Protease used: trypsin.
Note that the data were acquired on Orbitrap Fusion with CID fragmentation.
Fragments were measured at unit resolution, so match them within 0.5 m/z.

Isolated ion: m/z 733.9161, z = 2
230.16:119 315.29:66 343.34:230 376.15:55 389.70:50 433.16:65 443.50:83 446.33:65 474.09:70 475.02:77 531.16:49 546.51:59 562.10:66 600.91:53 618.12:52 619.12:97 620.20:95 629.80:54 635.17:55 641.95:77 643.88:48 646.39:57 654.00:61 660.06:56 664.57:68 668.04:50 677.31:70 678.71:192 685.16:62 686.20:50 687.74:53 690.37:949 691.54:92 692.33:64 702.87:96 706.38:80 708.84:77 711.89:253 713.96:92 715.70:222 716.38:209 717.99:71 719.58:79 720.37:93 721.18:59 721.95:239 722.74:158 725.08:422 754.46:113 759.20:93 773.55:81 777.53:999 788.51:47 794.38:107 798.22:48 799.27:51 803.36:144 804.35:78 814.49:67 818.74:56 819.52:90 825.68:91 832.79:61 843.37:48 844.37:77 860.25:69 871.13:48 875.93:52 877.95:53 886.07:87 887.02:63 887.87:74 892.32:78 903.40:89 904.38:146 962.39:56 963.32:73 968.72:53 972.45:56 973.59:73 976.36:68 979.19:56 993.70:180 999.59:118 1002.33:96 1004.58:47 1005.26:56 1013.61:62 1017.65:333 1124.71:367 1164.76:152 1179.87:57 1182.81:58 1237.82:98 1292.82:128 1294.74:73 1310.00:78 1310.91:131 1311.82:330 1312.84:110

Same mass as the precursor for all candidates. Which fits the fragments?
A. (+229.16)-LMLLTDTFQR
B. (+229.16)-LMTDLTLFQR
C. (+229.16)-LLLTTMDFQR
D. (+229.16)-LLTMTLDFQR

Selected: B, (+229.16)-LMTDLTLFQR.

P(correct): 99%
Annotated peaks: 315.29 a1 | 343.34 b1 | 446.33 a2 | 646.39 y5-H2O | 664.57 y5 | 690.37 b4 | 691.54 b4+i | 725.08 p-H2O^2 | 777.53 y6 | 993.70 y8 | 999.59 b7-H2O | 1017.65 b7 | 1124.71 y9 | 1164.76 b8 | 1292.82 b9